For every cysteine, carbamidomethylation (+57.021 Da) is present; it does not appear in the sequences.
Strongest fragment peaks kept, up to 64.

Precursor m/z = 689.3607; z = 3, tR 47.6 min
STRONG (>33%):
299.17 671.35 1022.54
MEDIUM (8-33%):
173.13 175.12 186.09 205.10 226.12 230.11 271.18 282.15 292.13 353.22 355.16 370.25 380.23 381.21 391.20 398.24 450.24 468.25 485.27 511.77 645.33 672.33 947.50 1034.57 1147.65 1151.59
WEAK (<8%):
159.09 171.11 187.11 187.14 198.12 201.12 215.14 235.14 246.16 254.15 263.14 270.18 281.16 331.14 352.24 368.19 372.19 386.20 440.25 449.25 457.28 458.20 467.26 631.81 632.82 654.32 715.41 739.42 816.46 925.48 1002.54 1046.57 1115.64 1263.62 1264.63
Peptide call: SLGVSFVPQEPGEHQISVR
Conf.: probable
Elemental formula: C91H144N26O29; Calculated monoisotopic mass: 2065.0593 Da; Error: +0.5 ppm; Cleavages seen: 6 of 18; Precursor neutral mass: 2065.060 Da
Interpreted peaks: 173.13 = a2 | 175.12 = y1 | 201.12 = b2 | 457.28 = y4-17 | 511.77 = y9^2 | 631.81 = y11-17^2 | 739.42 = y6 | 925.48 = y8 | 1022.54 = y9 | 1151.59 = y10

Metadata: Protease: trypsin. The peptides were measured on Orbitrap Fusion Lumos.